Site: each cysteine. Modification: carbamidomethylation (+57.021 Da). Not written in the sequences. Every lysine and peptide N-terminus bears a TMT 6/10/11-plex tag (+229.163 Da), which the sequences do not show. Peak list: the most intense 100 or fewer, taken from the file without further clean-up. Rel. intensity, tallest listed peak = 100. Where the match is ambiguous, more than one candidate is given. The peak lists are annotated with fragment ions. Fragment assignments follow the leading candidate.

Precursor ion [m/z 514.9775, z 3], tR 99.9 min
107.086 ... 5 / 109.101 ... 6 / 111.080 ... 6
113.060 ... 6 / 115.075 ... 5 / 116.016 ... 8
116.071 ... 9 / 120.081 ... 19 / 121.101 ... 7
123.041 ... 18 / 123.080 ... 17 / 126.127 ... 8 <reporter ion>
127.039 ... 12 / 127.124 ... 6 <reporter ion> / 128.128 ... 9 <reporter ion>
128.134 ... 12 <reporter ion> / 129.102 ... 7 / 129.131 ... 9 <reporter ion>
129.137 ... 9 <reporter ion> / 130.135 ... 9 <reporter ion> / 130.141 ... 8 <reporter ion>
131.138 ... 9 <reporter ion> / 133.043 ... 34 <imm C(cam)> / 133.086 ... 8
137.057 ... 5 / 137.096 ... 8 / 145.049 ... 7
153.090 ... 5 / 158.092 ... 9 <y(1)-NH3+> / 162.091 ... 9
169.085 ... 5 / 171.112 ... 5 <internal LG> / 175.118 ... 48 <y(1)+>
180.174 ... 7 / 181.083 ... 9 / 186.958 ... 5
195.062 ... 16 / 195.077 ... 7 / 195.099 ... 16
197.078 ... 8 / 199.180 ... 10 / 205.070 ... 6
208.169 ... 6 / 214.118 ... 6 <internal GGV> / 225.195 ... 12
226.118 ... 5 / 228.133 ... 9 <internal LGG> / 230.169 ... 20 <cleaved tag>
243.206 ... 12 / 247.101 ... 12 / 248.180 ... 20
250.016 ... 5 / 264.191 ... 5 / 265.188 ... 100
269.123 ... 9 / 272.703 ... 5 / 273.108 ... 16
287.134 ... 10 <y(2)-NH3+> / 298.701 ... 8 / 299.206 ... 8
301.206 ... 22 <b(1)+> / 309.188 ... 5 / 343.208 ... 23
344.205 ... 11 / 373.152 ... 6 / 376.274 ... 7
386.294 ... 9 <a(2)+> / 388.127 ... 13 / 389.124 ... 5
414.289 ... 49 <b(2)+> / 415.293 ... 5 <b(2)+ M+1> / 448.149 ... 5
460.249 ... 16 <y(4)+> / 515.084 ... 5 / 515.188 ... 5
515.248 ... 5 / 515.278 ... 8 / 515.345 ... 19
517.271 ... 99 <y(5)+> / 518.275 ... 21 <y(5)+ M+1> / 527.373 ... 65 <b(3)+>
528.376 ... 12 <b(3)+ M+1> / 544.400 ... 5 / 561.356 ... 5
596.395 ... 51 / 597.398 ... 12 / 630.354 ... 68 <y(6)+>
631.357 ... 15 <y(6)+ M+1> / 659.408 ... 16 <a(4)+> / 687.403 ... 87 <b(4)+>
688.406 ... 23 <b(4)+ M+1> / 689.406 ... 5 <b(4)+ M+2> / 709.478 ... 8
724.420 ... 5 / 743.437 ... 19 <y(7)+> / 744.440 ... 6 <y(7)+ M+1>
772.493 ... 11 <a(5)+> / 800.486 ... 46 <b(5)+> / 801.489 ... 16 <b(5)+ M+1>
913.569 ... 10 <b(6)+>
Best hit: AILCLLLGGVER [firm]
Modifications: only the fixed ones | Calculated monoisotopic mass: 1541.9166 Da | Intensity explained: 55% | Bonds covered: 9 of 11 | Organism: Mus musculus | Observed mass: 1541.911 Da

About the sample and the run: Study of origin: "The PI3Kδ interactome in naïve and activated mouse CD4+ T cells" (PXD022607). The sample material stems from Mus musculus. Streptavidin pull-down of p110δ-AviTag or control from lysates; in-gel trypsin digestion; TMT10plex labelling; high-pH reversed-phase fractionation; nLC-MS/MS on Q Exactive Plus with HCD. Sample conditions: material: CD4+ T cell blasts; extract: streptavidin affinity purification; mixed: p110δ-AviTag vs control pull-down, unstimulated vs TCR-stimulated. Proteins were subjected to digestion with trypsin. MS instrument: Q Exactive Plus | fragmentation: HCD.